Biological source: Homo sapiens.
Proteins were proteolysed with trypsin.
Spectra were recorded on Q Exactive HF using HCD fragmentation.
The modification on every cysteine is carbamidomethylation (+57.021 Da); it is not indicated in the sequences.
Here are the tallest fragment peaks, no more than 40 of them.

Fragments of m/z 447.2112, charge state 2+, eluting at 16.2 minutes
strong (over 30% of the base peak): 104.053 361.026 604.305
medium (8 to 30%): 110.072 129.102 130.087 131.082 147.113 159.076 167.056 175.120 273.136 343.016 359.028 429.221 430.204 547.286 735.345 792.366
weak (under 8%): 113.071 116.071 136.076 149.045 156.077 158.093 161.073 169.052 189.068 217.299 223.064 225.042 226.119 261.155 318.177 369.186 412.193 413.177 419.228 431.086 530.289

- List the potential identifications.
  TGMGGATGNK (near certain, 99%)

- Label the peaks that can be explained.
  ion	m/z
y1	147.113
y2	261.155
y3	318.177
y4	419.228
y6	547.286
y7	604.305
y8	735.345
y9	792.366
b2	159.076
y1-H2O	129.102
y1-NH3	130.087
a2	131.082
Imm-M	104.053

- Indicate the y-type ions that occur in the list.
  y1, y2, y3, y4, y6, y7, y8 and y9.

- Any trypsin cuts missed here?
  No missed cleavages.